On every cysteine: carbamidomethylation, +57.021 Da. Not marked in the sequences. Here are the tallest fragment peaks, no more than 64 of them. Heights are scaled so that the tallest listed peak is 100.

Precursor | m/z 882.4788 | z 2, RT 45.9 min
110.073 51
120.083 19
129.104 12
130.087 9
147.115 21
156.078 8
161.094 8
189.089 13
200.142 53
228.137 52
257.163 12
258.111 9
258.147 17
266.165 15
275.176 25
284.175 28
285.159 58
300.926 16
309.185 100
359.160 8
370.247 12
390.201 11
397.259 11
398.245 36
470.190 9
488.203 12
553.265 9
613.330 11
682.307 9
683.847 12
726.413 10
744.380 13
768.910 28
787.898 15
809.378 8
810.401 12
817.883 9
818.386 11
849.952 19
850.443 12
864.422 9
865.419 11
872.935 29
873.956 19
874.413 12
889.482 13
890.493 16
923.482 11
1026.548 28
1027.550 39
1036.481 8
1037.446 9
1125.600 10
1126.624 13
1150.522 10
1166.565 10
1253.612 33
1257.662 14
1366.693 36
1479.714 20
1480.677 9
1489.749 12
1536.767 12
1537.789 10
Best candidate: NIGIISNEIKEYDQK 99%
Modifications: none; Formula: C77H126N20O27; Error: +18.7 ppm; Intensity explained: 44%; Observed mass: 1762.943 Da
Peak assignments:
110.073 51 ?
120.083 19 ?
129.104 12 y1-H2O
130.087 9 y1-NH3
147.115 21 y1
156.078 8 ?
161.094 8 ?
189.089 13 ?
200.142 53 a2
228.137 52 b2
257.163 12 a3
258.111 9 ?
258.147 17 y2-NH3
266.165 15 ?
275.176 25 y2
284.175 28 ?
285.159 58 b3
300.926 16 ?
309.185 100 ?
359.160 8 ?
370.247 12 a4
390.201 11 y3
397.259 11 ?
398.245 36 b4
470.190 9 ?
488.203 12 ?
553.265 9 y4
613.330 11 ?
682.307 9 y5
683.847 12 y11^2
726.413 10 ?
744.380 13 ?
768.910 28 y13^2
787.898 15 ?
809.378 8 ?
810.401 12 y6
817.883 9 ?
818.386 11 ?
849.952 19 ?
850.443 12 ?
864.422 9 ?
865.419 11 ?
872.935 29 ?
873.956 19 p-NH3^2
874.413 12 ?
889.482 13 ?
890.493 16 ?
923.482 11 y7
1026.548 28 ?
1027.550 39 ?
1036.481 8 ?
1037.446 9 ?
1125.600 10 ?
1126.624 13 ?
1150.522 10 ?
1166.565 10 y9
1253.612 33 y10
1257.662 14 ?
1366.693 36 y11
1479.714 20 ?
1480.677 9 ?
1489.749 12 b13
1536.767 12 y13
1537.789 10 ?
Probably mixed in: STSTEMVHYLSELHK, 2+, precursor 881.44. Ions: 189.089 b2; 284.175 y2; 397.259 y3; 613.330 y5; 889.482 y7; 1026.548 y8

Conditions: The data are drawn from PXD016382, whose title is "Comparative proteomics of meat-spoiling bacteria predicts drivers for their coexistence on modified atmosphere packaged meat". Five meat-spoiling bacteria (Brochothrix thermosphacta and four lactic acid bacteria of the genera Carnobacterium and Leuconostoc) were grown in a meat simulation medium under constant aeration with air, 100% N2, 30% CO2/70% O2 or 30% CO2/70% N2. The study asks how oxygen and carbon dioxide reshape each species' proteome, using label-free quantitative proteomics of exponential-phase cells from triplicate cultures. For digestion, trypsin was used. Mass spectrometer: Q Exactive HF-X. Fragmentation method: HCD.